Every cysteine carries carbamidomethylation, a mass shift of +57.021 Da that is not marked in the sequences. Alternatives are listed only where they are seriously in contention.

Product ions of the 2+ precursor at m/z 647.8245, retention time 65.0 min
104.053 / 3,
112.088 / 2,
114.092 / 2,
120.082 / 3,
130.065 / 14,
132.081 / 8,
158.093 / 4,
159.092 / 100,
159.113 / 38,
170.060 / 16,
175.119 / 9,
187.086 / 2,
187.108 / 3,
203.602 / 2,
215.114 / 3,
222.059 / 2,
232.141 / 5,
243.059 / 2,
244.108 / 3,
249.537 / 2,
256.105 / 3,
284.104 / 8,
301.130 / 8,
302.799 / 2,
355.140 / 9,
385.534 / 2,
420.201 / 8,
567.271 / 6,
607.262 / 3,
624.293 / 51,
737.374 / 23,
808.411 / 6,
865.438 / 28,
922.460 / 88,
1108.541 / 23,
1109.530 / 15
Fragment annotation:
175.119  y1 +R
232.141  y2 +G
420.201  y4 +GM
567.271  y5 +F
624.293  y6 +G
737.374  y7 +L
808.411  y8 +A
865.438  y9 +G
922.460  y10 +G
1108.541  y11 +W
187.108  b2 +SV
158.093  y1-NH3
215.114  y2-NH3
607.262  y6-NH3
159.113  a2
244.108  internal WG
301.130  internal WGG
104.053  immonium M
112.088  immonium R-NH3
120.082  immonium F
159.092  immonium W
Hits:
* SVWGGALGFGMGR (0.99)
Mods: none; Molecular formula: C58H87N17O15S; Precursor mass error: +4.3 ppm; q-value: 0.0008; From protein: Amino acid carrier protein (HMPREF9195_00953, A0AA87TF55); Protein positions: 263-275

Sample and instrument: Conditions of this sample: material: cell pellet. enzyme=trypsin. Data were collected on Q Exactive.